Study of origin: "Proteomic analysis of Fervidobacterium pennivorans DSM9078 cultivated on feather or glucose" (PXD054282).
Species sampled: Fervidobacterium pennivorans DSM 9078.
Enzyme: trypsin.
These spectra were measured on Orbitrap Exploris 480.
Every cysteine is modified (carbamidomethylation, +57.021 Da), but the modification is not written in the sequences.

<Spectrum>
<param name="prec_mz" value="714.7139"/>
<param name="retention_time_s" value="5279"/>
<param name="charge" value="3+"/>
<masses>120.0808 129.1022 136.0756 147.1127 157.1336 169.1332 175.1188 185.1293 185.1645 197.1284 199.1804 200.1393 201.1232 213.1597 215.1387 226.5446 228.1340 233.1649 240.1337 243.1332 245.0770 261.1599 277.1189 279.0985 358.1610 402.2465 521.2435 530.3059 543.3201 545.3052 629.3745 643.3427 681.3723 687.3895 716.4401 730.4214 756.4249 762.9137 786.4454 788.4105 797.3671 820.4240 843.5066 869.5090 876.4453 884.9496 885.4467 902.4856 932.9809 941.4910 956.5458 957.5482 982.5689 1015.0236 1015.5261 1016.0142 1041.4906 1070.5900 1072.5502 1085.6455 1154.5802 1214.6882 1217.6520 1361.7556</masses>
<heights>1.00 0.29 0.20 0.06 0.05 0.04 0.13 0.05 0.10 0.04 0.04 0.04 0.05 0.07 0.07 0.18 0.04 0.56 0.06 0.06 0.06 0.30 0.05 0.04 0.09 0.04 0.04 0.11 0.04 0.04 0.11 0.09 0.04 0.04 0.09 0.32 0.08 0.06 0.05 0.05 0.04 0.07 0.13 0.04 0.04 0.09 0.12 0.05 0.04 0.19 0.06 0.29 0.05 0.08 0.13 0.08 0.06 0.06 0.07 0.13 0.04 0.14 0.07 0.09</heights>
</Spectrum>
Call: IFLEDYFEKNITVQNIR
Match probability: 99%
PTMs: none; Chemical formula: C99H152N24O29; Theoretical neutral mass: 2141.1157 Da; Mass error: +1.9 ppm; Intensity explained: 70%; Bonds covered: 15 of 16; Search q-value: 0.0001; Protein match: Cell shape protein MreC (Ferpe_0073, H9U9P2); Protein positions: 42-58; Taxon: Fervidobacterium pennivorans
Fragment matches:
120.0808  imm. F
136.0756  imm. Y
175.1188  y(1)
197.1284  int. IT-H2O
200.1393  int. NI-CO
201.1232  int. TV
215.1387  int. IT
228.1340  int. NI
233.1649  a(2)
243.1332  int. LE
245.0770  int. ED
261.1599  b(2)
277.1189  int. FE
279.0985  int. DY
358.1610  int. LED
402.2465  y(3)
530.3059  y(4)
543.3201  y(9)++
629.3745  y(5)
730.4214  y(6)
762.9137  y(12)++
820.4240  y(13)++
843.5066  y(7)
884.9496  y(14)++
885.4467  y(14)++ 13C
932.9809  y(15)-NH3++
941.4910  y(15)++
957.5482  y(8)
1015.0236  y(16)++
1015.5261  y(16)++ 13C
1085.6455  y(9)
1214.6882  y(10)
1361.7556  y(11)
Likely co-fragmented peptide: VIFNSILPEELR [z=2] - b(2) 213.1597, y(5) 643.3427, y(6) 756.4249, y(7) 869.5090, y(8) 956.5458, y(9) 1070.5900, y(10) 1217.6520